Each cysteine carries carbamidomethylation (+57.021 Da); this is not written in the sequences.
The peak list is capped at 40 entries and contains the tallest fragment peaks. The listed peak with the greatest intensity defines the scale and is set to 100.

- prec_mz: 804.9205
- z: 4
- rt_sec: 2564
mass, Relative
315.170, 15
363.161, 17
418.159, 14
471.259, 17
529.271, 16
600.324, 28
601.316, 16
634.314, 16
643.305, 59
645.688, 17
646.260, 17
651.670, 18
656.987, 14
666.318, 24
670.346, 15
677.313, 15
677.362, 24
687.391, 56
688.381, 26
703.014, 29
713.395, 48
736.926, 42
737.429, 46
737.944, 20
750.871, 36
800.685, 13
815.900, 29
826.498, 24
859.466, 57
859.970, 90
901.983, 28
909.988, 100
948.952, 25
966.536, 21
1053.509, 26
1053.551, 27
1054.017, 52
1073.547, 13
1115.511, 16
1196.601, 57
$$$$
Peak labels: y12++ (687.391), y13++ (736.926), y15++ (859.466), y16++ (909.988), y17++ (966.536), b5+ (600.324), b6+ (713.395), b7+ (826.498), b8++ (471.259), b12++ (643.305), b12-H2O++ (634.314), y13++ iso1 (737.429), y15++ iso1 (859.970)
Sequences that fit:
* KPLNM(ox)ILDDGGDLTNMVIDRYPELVAGIK: high, 90%
Modified residues: oxidation on M5
Elemental formula: C141H234N36O45S2
Precursor error: -1.3 ppm
Explained intensity: 49%
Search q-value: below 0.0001

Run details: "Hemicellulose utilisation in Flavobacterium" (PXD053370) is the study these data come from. Taxonomy: Flavobacterium sp. F52. Recorded for this sample: strain: DSM2064 (UW101); material: whole cells; medium: minimal A medium with xyloglucan. Proteins were proteolysed with trypsin. Spectra were acquired on Orbitrap Fusion.